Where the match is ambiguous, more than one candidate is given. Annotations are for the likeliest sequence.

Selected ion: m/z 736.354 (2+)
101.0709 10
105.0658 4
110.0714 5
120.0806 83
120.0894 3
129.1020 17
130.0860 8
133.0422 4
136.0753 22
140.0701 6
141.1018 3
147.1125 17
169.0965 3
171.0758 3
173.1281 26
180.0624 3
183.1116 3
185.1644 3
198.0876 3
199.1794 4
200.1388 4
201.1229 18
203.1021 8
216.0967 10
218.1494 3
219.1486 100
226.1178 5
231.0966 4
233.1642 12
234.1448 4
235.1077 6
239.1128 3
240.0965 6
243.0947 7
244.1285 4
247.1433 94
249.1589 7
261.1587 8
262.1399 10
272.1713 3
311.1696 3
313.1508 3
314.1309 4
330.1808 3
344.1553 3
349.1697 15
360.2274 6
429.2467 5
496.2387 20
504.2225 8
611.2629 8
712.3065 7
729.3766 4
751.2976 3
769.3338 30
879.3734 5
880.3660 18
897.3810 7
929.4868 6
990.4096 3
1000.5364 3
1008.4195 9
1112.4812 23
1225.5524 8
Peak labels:
y1 +K	147.1125
y2 +D	262.1399
y3 +S	349.1697
y4 +F	496.2387
y5 +D	611.2629
y6 +T	712.3065
y7 +G	769.3338
y8 +Q	897.3810
y10 +SQ	1112.4812
y11 +L	1225.5524
b2 +VF	247.1433
b3 +L	360.2274
y1-H2O	129.1020
y1-NH3	130.0860
y2-H2O	244.1285
y8-H2O	879.3734
y8-NH3	880.3660
y9-NH3	1008.4195
y9-H2O^2	504.2225
b4-H2O	429.2467
a2	219.1486
internal-LS-CO	173.1281
internal-LS-H2O	183.1116
internal-SQ-H2O	198.0876
internal-LS	201.1229
internal-SQ	216.0967
internal-FL-CO	233.1642
internal-FS	235.1077
internal-FL	261.1587
internal-SQQ	344.1553
immonium Q	101.0709
immonium F	120.0806
Proposed sequence: VFLSQQGTDFSDK
Confidence: almost certain
Mods: none; Calculated mass: 1470.6991 Da; Intensity explained: 80%; Bonds covered: 10 of 12; Order taken from the database: V1-F2, S4-Q5

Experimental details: Proteins were proteolysed with trypsin. How were the spectra acquired? On Q Exactive, using HCD.